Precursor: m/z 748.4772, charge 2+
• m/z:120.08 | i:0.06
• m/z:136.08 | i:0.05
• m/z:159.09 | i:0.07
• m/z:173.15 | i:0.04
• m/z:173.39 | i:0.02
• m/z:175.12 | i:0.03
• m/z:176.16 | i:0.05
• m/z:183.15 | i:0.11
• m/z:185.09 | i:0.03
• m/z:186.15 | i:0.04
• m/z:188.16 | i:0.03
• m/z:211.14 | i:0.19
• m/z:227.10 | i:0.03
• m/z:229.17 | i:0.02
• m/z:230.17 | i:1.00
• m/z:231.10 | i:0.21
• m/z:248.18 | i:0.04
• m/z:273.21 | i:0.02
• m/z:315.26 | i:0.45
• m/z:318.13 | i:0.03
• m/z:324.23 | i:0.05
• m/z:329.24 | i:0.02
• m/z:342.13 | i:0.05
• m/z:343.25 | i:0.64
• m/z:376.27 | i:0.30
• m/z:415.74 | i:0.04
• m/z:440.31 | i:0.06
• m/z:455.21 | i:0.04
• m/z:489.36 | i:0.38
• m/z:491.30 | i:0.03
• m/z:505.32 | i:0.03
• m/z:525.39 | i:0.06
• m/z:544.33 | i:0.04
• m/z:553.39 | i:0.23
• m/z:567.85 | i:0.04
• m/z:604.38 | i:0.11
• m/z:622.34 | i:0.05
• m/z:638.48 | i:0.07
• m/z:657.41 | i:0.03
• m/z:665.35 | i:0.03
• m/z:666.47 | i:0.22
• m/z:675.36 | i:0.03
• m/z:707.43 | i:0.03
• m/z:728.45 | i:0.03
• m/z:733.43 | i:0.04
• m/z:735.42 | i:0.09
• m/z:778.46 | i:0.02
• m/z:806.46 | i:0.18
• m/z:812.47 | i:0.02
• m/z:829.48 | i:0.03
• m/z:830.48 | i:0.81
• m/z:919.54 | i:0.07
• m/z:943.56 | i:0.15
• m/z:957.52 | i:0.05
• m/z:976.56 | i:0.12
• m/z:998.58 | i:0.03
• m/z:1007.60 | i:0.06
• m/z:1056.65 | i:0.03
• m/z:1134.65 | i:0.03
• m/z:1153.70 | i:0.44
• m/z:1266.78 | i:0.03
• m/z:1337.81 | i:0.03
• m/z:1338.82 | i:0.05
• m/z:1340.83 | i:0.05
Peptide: [TMT6plex]-LPLLPEDLK[TMT6plex], probability 99%
Mods: a TMT 6/10/11-plex tag on the N-terminus and a TMT 6/10/11-plex tag on K9
Elemental formula: C65[13C]8H124N12[15N]2O18
Error: -1.9 ppm
Source protein: N-acetylgalactosaminyltransferase 6 (Pgant6, Q6WV16)
Peak identities: 376.27 y1 | 489.36 y2 | 604.38 y3 | 733.43 y4 | 830.48 y5 | 415.74 y5^2+ | 943.56 y6 | 1056.65 y7 | 1153.70 y8 | 343.25 b1 | 440.31 b2 | 553.39 b3 | 666.47 b4 | 1007.60 b7 | 812.47 y5-H2O | 315.26 a1 | 525.39 a3 | 638.48 a4 | 183.15 internal PL-CO | 211.14 internal PL | 227.10 internal PE | 324.23 internal PLL | 342.13 internal PED | 455.21 internal LPED | 665.35 internal PLLPED | 230.17 whole tag

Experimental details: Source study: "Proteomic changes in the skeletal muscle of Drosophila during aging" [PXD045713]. Sample from Drosophila melanogaster. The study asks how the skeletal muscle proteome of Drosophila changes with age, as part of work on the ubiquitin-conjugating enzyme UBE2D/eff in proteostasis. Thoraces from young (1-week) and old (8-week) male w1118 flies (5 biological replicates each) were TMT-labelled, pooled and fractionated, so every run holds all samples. Conditions of this sample: run type: fraction series; strain: w1118; material: thorax (skeletal muscle), male; mixed conditions: age 1 week and 8 weeks; fraction: 3. Proteins were subjected to digestion with trypsin. The measurements used Orbitrap Fusion as the mass spectrometer and HCD for fragmentation.